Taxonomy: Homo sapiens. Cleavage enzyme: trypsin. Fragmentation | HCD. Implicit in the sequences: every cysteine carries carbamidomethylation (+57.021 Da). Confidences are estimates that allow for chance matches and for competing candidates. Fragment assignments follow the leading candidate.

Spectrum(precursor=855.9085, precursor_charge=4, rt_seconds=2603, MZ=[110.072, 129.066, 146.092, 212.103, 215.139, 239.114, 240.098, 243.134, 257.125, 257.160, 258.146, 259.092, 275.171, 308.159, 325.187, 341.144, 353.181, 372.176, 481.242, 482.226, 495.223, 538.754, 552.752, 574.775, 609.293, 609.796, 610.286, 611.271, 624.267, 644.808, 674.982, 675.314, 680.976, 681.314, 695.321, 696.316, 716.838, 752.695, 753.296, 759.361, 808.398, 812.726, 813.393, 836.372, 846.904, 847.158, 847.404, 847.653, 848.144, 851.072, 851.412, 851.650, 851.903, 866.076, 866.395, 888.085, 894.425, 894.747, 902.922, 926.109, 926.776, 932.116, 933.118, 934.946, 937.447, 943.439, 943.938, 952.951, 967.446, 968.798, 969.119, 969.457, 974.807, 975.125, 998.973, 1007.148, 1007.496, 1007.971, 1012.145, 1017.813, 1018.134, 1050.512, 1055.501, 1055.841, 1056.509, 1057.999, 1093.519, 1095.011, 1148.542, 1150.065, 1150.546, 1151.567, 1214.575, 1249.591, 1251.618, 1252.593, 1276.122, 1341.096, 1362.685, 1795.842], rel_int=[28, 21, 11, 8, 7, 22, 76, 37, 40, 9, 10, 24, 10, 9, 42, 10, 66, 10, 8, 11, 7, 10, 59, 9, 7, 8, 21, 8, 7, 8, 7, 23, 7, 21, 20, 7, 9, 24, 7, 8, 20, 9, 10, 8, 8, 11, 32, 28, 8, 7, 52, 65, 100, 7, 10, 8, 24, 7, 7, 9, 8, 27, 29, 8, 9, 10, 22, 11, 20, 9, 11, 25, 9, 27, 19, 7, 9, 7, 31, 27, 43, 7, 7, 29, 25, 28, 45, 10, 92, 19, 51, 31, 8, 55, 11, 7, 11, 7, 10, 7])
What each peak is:
275.171,y2 +QK
695.321,y6
808.398,y7 +L
1148.542,y10 +PQD
574.775,y10 2+
1249.591,y11 +T
1362.685,y12 +I
943.439,y17 2+
1057.999,y19 2+ +TQ
1093.519,y20 2+ +A
1150.065,y21 2+ +L
812.726,y22 3+ +H
1276.122,y23 2+ +N(deam)
851.072,y23 3+
974.807,y26 3+ +ELE
1017.813,y27 3+ +E
1055.501,y28 3+ +I
257.125,b2 +QQ
257.160,y2-H2O
258.146,y2-NH3
934.946,y17-NH3 2+
998.973,y18-NH3 2+
239.114,b2-H2O
240.098,b2-NH3
353.181,b3-NH3
481.242,b4-H2O
482.226,b4-NH3
610.286,b5-H2O
611.271,b5-NH3
967.446,b8-H2O
552.752,b9-H2O 2+
609.293,b10-H2O 2+
609.796,b10-NH3 2+
644.808,b11-H2O 2+
759.361,b13-H2O 2+
851.903,b15-H2O 2+
952.951,b17-NH3 2+
851.412,precursor-H2O 4+
851.650,precursor-NH3 4+
215.139,internal-IT
243.134,internal-IE
259.092,internal-EE
341.144,internal-PQD
372.176,internal-IEE
495.223,internal-LEN(deam)H
110.072,H immonium
Peptide matches:
1. QQIEELEN(deam)HLATQANNSHITPQDLSMAMQK (medium, 70%)
2. QQIEELENHLATQANN(deam)SHITPQDLSMAMQK (very low, 10%)
3. QQIEELENHLATQANNSHITPQDLSMAMQK picked at isotope +1 (very low, 5%)
4. QQIEELENHLATQAN(deam)NSHITPQDLSMAMQK (very low, 5%)
Protein: Nucleoporin p58/p45 (NUP58, Q9BVL2)